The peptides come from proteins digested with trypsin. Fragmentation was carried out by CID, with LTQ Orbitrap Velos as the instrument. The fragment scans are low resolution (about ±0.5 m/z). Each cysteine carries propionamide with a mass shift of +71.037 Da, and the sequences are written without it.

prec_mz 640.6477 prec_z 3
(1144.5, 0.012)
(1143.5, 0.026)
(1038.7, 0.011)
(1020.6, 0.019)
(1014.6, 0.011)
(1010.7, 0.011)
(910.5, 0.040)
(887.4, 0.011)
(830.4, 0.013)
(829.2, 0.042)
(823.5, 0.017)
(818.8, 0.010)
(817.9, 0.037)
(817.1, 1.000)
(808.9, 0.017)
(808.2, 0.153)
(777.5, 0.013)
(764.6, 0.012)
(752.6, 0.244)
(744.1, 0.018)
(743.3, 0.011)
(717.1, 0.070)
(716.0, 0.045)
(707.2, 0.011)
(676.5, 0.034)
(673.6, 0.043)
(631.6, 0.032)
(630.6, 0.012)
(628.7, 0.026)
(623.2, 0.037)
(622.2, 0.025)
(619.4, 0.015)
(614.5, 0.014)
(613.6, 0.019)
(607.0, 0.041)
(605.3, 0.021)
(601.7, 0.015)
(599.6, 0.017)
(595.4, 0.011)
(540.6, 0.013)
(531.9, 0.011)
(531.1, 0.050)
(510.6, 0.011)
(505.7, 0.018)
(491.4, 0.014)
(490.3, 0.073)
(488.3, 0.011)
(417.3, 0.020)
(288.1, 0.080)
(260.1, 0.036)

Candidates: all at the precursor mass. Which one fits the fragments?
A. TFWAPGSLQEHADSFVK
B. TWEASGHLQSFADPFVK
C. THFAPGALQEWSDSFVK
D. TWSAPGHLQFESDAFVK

B = TWEASGHLQSFADPFVK.

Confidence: firm
Fragment assignments: y4 490.3, y5 605.3, y6 676.5, y8 910.5, y12++ 673.6, y13++ 717.1, y14++ 752.6, y15++ 817.1, y16+++ 607.0, b2 288.1, b11++ 623.2, b13++ 716.0, y15-H2O++ 808.2, a2 260.1, y4 iso1 491.4